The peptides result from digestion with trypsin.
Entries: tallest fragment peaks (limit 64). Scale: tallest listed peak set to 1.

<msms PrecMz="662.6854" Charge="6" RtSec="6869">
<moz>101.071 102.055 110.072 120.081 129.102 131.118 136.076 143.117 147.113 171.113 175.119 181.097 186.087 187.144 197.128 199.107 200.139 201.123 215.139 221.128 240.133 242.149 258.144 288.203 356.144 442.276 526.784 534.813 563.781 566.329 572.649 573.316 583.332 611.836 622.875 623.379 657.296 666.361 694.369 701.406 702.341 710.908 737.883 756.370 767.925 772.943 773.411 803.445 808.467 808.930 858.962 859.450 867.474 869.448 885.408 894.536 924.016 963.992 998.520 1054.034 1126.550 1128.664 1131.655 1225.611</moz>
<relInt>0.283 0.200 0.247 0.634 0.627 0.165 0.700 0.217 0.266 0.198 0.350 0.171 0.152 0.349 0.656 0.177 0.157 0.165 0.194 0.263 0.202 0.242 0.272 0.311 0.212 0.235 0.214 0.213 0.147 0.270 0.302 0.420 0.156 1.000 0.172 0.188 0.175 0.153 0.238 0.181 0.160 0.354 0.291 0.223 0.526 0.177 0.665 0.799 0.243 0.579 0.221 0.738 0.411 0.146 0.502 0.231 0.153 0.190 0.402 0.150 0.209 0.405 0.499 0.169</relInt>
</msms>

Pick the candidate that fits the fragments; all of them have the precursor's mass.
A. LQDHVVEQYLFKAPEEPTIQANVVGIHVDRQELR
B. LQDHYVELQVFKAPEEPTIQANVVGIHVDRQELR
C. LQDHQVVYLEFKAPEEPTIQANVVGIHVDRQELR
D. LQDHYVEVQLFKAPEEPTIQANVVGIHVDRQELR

Option B. The b and y ions that match come to 14 for A, 19 for B, 14 for C and 17 for D.

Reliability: 0.99
Peak labels:
Imm-Q 101.07
Imm-E 102.06
Imm-H 110.07
Imm-F 120.08
Imm-Y 136.08
internal-GI-CO 143.12
internal-GI 171.11
y1 175.12
internal-PT-H2O 181.10
internal-AN 186.09
internal-TI-CO 187.14
internal-TI-H2O 197.13
internal-PT 199.11
internal-KA 200.14
internal-TI 215.14
b2 242.15
y2 288.20
internal-PEE 356.14
y8++ 526.78
b9++ 563.78
y9++ 583.33
y10++ 611.84
b5 657.30
y5 701.41
y12++ 710.91
b6 756.37
y13++ 767.93
y14++ 803.45
y15-NH3++ 858.96
y15++ 867.47
b7 885.41
y16++ 924.02
b16++ 963.99
b18-H2O++ 1054.03
b9 1126.55
b10 1225.61